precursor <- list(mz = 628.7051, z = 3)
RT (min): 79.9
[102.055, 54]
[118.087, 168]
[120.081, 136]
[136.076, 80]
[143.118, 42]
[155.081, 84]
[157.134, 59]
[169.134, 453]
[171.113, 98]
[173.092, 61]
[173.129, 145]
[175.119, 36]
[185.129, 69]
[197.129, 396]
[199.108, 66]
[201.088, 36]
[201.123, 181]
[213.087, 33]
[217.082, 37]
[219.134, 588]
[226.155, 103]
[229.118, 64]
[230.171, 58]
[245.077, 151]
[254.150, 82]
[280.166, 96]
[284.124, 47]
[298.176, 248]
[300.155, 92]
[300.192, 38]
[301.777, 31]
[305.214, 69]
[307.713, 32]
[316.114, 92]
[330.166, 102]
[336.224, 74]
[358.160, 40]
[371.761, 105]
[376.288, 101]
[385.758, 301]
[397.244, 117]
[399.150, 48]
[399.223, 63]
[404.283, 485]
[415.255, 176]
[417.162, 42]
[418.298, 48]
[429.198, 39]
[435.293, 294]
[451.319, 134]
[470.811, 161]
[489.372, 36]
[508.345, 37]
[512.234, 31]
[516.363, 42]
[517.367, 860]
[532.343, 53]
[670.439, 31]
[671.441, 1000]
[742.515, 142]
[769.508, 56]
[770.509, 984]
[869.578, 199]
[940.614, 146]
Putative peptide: [TMTpro]-VLPGVVALDEATPVTV, probability 0.99
Elemental formula: C80[13C]7H147N17[15N]2O26
Theoretical neutral mass: 1883.0940 Da
Precursor mass error: -0.3 ppm
Matched intensity: 78%
Backbone bonds with an ion: 9 of 15
Order taken from the database: P3-G4, L8-T12, P13-V14
Fragment matches:
671.44  b4
770.51  b5
517.37  b2
219.13  y2
404.28  b1
169.13  internal-PV-CO
197.13  internal-PV
298.18  internal-TPV
869.58  b6
201.12  y2-H2O
415.26  y4
118.09  y1
245.08  internal-DE
940.61  b7
742.52  a5
397.24  y4-H2O
376.29  a1
171.11  internal-VA
280.17  internal-TPV-H2O
316.11  internal-DEA
300.16  internal-ALD
155.08  internal-PG
254.15  internal-PGV
305.21  tag ion
185.13  internal-AL
199.11  internal-TP
229.12  internal-LD
399.22  internal-VALD
173.09  internal-AT
157.13  internal-AL-CO
102.06  immonium E
143.12  internal-VA-CO
417.16  internal-DEAT
358.16  internal-LDE
429.20  internal-ALDE
300.19  y3-H2O
217.08  internal-DE-CO
489.37  a2
201.09  internal-EA

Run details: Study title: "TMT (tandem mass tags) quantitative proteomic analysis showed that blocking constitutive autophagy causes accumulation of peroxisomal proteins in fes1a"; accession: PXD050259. Sample source (organism): Arabidopsis thaliana. Recorded for this sample: material: seedlings; medium: MS solid medium. Proteins were digested with trypsin. Spectra were acquired by HCD fragmentation; the instrument was Q Exactive HF.